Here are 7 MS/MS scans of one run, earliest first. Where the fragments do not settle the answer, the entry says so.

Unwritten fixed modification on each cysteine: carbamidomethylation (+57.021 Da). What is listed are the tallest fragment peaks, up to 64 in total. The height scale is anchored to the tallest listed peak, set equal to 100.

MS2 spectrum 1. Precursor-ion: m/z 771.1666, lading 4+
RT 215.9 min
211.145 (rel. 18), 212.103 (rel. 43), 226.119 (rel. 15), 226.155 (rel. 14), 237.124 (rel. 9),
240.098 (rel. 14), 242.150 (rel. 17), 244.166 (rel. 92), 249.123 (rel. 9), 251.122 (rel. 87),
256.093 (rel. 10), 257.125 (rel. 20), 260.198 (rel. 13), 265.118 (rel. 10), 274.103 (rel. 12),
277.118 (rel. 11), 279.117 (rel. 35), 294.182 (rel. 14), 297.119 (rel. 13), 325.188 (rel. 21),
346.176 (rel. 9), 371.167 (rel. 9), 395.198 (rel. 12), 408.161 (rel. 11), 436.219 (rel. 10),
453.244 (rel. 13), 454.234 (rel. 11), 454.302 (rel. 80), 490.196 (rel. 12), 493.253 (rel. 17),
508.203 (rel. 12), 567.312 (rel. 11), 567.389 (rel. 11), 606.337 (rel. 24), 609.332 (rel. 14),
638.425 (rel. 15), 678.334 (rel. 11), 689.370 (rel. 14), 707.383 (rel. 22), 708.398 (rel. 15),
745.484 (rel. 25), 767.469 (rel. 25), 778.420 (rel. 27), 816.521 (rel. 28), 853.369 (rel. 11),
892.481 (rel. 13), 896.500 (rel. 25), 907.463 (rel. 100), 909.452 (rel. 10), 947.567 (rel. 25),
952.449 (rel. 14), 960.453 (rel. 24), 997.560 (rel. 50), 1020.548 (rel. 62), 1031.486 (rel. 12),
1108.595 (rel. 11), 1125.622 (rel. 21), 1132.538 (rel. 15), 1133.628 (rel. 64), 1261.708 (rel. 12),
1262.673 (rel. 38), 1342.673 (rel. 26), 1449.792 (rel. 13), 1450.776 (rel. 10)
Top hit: HGLANLTAELLQQGANPNLQTEEALPLPK isolated at M+1
Confidence: 85%
Next best: none in contention
Fragment assignments:
m/z 211.145: internal LP
m/z 212.103: internal NP
m/z 226.155: y2-18
m/z 242.150: internal LQ
m/z 244.166: y2
m/z 257.125: internal QQ
m/z 325.188: internal PNL
m/z 371.167: internal QGAN
m/z 453.244: internal PNLQ
m/z 454.234: b9^2+
m/z 454.302: y4
m/z 493.253: b5
m/z 567.312: b11^2+
m/z 567.389: y5
m/z 606.337: b6
m/z 638.425: y6
m/z 689.370: b7-18
m/z 707.383: b7
m/z 767.469: y7
m/z 778.420: b8
m/z 896.500: y8
m/z 907.463: b9
m/z 997.560: y9
m/z 1020.548: b10
m/z 1108.595: y10-17
m/z 1125.622: y10
m/z 1133.628: b11
m/z 1261.708: b12
m/z 1449.792: y13

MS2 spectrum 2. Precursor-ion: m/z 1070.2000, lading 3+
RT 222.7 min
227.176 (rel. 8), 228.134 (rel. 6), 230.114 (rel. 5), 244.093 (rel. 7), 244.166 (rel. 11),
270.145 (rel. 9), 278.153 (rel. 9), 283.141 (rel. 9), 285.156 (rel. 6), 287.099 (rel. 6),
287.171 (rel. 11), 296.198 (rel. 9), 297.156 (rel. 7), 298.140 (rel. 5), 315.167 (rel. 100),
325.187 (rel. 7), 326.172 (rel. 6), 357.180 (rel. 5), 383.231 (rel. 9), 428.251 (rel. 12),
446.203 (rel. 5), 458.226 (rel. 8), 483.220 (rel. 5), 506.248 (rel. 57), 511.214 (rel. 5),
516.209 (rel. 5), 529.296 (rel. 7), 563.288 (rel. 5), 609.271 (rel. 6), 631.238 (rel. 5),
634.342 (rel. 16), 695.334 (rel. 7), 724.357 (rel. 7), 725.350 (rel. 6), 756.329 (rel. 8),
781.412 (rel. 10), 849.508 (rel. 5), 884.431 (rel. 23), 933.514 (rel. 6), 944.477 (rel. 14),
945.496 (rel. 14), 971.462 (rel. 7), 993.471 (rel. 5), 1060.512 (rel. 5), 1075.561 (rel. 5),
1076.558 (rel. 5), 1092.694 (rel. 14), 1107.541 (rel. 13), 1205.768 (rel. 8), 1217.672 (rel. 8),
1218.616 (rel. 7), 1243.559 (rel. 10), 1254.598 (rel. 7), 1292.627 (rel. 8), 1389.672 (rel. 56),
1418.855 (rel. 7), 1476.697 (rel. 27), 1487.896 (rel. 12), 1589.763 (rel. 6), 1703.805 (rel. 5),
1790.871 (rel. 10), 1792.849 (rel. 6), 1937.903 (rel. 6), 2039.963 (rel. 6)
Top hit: SNLLTQDNGILTFSNLSPGQYYFKPMMK isolated at M+1
Confidence: 60%
Next best: SNLLTQDN[+0.9840]GILTFSNLSPGQYYFKPMMK - 15%; SNLLTQ[+0.9840]DNGILTFSNLSPGQYYFKPMMK - 10%
Fragment assignments (best match):
m/z 227.176: internal LL
m/z 228.134: internal NL
m/z 230.114: internal TQ
m/z 244.093: internal QD
m/z 278.153: y2
m/z 283.141: internal PGQ
m/z 285.156: internal NGI
m/z 287.099: internal DNG
m/z 287.171: a3
m/z 297.156: b3-18
m/z 298.140: b3-17
m/z 315.167: b3
m/z 428.251: b4
m/z 446.203: internal PGQY
m/z 458.226: internal LTQD
m/z 506.248: y4
m/z 529.296: b5
m/z 609.271: internal PGQYY
m/z 634.342: y5
m/z 695.334: y11^2+
m/z 781.412: y6
m/z 944.477: y7
m/z 1107.541: y8
m/z 1218.616: y21^2+
m/z 1292.627: y10
m/z 1389.672: y11
m/z 1476.697: y12
m/z 1589.763: y13
m/z 1703.805: y14
m/z 1790.871: y15
m/z 1937.903: y16

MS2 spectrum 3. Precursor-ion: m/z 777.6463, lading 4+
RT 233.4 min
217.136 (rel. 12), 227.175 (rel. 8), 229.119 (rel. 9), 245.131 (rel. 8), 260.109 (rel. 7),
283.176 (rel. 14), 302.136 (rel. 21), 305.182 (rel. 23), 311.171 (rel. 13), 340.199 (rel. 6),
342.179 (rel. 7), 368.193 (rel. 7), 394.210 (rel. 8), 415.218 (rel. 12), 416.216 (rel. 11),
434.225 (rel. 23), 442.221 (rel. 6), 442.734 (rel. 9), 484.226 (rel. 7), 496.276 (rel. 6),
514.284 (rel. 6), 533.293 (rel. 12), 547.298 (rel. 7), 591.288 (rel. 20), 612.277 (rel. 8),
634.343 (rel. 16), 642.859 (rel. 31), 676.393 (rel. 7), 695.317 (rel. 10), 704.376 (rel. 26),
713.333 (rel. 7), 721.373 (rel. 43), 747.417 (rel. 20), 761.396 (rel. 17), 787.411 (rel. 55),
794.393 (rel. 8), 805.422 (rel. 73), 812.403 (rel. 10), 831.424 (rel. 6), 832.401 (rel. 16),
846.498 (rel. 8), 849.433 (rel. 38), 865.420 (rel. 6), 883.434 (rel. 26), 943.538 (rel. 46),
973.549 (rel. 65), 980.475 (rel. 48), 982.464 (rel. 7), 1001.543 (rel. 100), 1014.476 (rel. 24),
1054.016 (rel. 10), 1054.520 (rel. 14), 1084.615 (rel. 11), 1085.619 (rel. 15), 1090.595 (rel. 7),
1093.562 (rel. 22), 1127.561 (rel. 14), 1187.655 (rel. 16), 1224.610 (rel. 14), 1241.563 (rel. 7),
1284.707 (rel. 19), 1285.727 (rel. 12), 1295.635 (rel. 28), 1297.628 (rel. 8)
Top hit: ERASFITPVPGGVGPM[+15.9949]TVAMLMQSTVESAK
Confidence: 85%
Next best: none in contention
Fragment assignments:
m/z 217.136: internal ML-28
m/z 229.119: internal VE
m/z 245.131: internal ML
m/z 260.109: internal MQ
m/z 305.182: y3
m/z 311.171: internal VPGG
m/z 368.193: internal PGGVG
m/z 394.210: b7-18^2+
m/z 416.216: y4-18
m/z 434.225: y4
m/z 442.734: b8-18^2+
m/z 533.293: y5
m/z 591.288: b5
m/z 634.343: y6
m/z 704.376: b6
m/z 721.373: y7
m/z 787.411: b7-18
m/z 805.422: b7
m/z 831.424: y8-18
m/z 832.401: y8-17
m/z 849.433: y8
m/z 973.549: a9
m/z 980.475: y9
m/z 1001.543: b9
m/z 1054.016: y21^2+
m/z 1054.520: y21^2+ isotope
m/z 1093.562: y10
m/z 1295.635: y12

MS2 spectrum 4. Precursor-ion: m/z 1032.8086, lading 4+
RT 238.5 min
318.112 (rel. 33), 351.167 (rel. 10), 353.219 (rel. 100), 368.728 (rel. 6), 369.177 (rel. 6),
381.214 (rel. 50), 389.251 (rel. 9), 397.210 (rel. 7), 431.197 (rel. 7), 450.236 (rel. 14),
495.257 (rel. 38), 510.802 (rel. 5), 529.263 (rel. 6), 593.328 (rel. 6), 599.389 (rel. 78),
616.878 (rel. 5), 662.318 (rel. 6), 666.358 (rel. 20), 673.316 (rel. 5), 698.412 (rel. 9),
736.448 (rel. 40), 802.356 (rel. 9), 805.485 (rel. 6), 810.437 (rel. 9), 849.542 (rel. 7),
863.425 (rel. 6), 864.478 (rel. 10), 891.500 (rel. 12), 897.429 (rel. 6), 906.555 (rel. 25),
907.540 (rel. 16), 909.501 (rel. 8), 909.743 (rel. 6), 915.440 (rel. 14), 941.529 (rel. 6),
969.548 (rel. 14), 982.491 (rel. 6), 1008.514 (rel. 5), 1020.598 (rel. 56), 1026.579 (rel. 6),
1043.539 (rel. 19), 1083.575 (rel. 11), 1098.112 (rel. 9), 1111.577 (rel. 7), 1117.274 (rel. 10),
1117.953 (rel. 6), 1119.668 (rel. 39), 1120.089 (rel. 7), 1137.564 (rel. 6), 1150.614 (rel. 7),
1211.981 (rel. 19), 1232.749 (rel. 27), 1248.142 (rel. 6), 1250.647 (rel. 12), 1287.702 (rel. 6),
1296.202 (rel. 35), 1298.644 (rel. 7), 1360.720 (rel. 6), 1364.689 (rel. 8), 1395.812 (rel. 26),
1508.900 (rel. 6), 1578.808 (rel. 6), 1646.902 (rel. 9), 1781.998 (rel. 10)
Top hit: [-17.0265]-QLGVNPSTTGTQELKPGLEGSLGVGDTLYLVNGLHPLTLR
Confidence: 90%
Next best: none in contention
Fragment assignments:
m/z 353.219: a4
m/z 368.728: y6^2+
m/z 381.214: b4
m/z 389.251: y3
m/z 397.210: internal PGLE
m/z 495.257: b5
m/z 510.802: y9^2+
m/z 599.389: y5
m/z 616.878: y11^2+
m/z 662.318: b7-17
m/z 698.412: y12^2+
m/z 736.448: y6
m/z 863.425: b9-18
m/z 864.478: y25^3+
m/z 891.500: y16^2+
m/z 906.555: y8
m/z 969.548: y18^2+
m/z 1020.598: y9
m/z 1098.112: y21^2+
m/z 1119.668: y10
m/z 1211.981: y35^3+
m/z 1232.749: y11
m/z 1287.702: y25-17^2+
m/z 1395.812: y12
m/z 1508.900: y13
m/z 1781.998: y16

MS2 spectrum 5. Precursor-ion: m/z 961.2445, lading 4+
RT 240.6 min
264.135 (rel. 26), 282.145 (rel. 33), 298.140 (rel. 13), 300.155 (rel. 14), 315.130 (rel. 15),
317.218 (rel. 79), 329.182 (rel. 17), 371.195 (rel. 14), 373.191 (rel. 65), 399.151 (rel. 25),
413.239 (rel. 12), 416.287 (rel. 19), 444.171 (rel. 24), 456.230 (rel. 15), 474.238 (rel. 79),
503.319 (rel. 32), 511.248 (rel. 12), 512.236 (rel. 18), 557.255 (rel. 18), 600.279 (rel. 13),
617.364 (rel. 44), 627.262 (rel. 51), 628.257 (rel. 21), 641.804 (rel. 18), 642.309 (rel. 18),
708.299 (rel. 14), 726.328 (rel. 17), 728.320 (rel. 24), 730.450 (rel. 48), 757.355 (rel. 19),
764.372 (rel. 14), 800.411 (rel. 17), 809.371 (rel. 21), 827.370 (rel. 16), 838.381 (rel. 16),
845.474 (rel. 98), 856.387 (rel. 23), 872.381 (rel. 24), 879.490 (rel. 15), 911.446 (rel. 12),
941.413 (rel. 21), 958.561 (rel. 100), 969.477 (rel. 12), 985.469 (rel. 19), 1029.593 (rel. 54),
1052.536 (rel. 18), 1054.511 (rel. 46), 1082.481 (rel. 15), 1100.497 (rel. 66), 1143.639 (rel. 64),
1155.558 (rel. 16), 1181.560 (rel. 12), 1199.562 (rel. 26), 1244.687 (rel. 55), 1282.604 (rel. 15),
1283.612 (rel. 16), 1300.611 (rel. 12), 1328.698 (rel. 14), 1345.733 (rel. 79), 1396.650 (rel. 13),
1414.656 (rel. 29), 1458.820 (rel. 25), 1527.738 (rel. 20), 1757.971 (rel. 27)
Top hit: MIQTPDADLDVTNIIQADEPTTLTTNALDLNSVLGK isolated at M+1
Confidence: 90%
Next best: none in contention
Fragment assignments:
m/z 300.155: internal ADL
m/z 315.130: internal QAD
m/z 317.218: y3
m/z 329.182: internal TNI
m/z 373.191: b3
m/z 399.151: internal PDAD
m/z 413.239: internal PTTL
m/z 416.287: y4
m/z 444.171: internal QADE
m/z 456.230: b4-18
m/z 474.238: b4
m/z 503.319: y5
m/z 512.236: internal PDADL
m/z 617.364: y6
m/z 627.262: internal PDADLD
m/z 730.450: y7
m/z 757.355: b7
m/z 845.474: y8
m/z 872.381: b8
m/z 879.490: y17^2+
m/z 958.561: y9
m/z 985.469: b9
m/z 1029.593: y10
m/z 1082.481: b10-18
m/z 1100.497: b10
m/z 1143.639: y11
m/z 1181.560: b11-18
m/z 1199.562: b11
m/z 1244.687: y12
m/z 1282.604: b12-18
m/z 1283.612: b12-18 isotope
m/z 1300.611: b12
m/z 1328.698: y13-17
m/z 1345.733: y13
m/z 1396.650: b13-18
m/z 1414.656: b13
m/z 1458.820: y14
m/z 1527.738: b14
m/z 1757.971: y17

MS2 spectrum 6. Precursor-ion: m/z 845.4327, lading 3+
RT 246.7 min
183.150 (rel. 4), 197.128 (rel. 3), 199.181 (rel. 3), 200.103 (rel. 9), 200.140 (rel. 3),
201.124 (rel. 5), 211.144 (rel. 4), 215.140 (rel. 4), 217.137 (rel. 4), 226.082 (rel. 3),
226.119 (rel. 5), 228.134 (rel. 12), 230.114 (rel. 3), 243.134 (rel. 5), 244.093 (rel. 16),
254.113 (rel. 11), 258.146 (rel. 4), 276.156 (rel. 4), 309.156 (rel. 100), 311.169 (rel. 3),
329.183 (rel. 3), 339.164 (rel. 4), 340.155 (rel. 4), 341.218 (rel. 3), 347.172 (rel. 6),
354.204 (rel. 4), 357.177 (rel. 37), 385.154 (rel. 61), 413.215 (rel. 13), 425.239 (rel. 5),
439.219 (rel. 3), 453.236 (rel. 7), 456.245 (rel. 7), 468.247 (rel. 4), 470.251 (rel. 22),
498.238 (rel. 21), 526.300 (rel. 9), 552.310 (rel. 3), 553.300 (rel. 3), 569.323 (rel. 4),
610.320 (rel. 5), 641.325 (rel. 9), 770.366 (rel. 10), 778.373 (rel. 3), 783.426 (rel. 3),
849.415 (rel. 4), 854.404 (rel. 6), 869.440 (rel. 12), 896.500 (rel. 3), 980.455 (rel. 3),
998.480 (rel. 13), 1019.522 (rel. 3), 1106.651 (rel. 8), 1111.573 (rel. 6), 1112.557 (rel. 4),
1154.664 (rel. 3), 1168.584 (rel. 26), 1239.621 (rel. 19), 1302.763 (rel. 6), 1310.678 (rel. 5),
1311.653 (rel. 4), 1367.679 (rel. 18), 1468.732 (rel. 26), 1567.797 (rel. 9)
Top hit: [-17.0265]-QAAMILNELVTGAAGLEVEDLHEK
Confidence: 99%
Next best: none in contention
Fragment assignments:
m/z 200.103: internal GAA
m/z 200.140: internal LN-28
m/z 201.124: internal VT
m/z 215.140: internal EL-28
m/z 226.082: internal NE-18
m/z 226.119: a3
m/z 228.134: internal LN
m/z 230.114: internal TGA
m/z 243.134: internal EL
m/z 244.093: internal NE
m/z 254.113: b3
m/z 258.146: y2-18
m/z 276.156: y2
m/z 329.183: internal VTGA
m/z 339.164: internal LNE-18
m/z 341.218: internal ILN
m/z 357.177: internal LNE
m/z 385.154: b4
m/z 413.215: y3
m/z 456.245: internal NELV
m/z 498.238: b5
m/z 526.300: y4
m/z 641.325: y5
m/z 770.366: y6
m/z 854.404: b8
m/z 869.440: y7
m/z 998.480: y8
m/z 1111.573: y9
m/z 1168.584: y10
m/z 1239.621: y11
m/z 1367.679: y13
m/z 1468.732: y14
m/z 1567.797: y15

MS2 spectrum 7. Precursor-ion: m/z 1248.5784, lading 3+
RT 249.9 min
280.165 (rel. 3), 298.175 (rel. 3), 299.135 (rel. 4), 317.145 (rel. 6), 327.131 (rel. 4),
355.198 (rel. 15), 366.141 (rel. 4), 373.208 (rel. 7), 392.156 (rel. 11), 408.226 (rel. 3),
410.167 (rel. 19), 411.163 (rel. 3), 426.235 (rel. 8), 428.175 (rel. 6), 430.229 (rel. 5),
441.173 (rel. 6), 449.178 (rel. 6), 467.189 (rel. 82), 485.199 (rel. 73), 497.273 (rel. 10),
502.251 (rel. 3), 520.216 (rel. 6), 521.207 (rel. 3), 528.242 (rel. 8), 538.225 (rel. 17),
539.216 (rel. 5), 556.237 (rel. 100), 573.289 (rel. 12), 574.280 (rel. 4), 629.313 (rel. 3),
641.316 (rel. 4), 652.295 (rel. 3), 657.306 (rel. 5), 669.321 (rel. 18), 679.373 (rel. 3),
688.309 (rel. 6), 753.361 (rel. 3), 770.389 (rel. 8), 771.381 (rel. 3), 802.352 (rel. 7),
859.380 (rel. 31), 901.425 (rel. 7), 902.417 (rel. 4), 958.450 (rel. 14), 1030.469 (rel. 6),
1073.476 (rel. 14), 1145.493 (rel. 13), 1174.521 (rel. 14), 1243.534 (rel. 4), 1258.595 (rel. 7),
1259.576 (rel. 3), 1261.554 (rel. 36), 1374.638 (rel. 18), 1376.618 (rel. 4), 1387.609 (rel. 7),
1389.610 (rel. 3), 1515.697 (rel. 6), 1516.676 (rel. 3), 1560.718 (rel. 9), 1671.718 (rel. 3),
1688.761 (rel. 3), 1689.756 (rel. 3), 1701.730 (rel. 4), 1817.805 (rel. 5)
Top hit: [-17.0265]-QQSTGAIPVTQACLMEDIEQWLSTDVGNDAEEPK
Confidence: 99%
Next best: none in contention
Fragment assignments:
m/z 280.165: internal PVT-18
m/z 298.175: internal PVT
m/z 299.135: a3
m/z 317.145: internal QST
m/z 327.131: b3
m/z 355.198: y3-18
m/z 373.208: y3
m/z 410.167: b4-18
m/z 426.235: internal PVTQ
m/z 428.175: b4
m/z 467.189: b5-18
m/z 485.199: b5
m/z 497.273: internal PVTQA
m/z 502.251: y4
m/z 528.242: a6
m/z 538.225: b6-18
m/z 556.237: b6
m/z 573.289: y5
m/z 652.295: b7-17
m/z 657.306: internal PVTQAC
m/z 669.321: b7
m/z 688.309: y6
m/z 802.352: y7
m/z 859.380: y8
m/z 958.450: y9
m/z 1073.476: y10
m/z 1174.521: y11
m/z 1243.534: y12-18
m/z 1261.554: y12
m/z 1374.638: y13
m/z 1389.610: y24^2+
m/z 1560.718: y14
m/z 1817.805: y16

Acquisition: The biological material was derived from Homo sapiens. Sample conditions: material: cell line; strain: OVCAR5. Peptides were generated by digestion with trypsin. Fragmentation | HCD.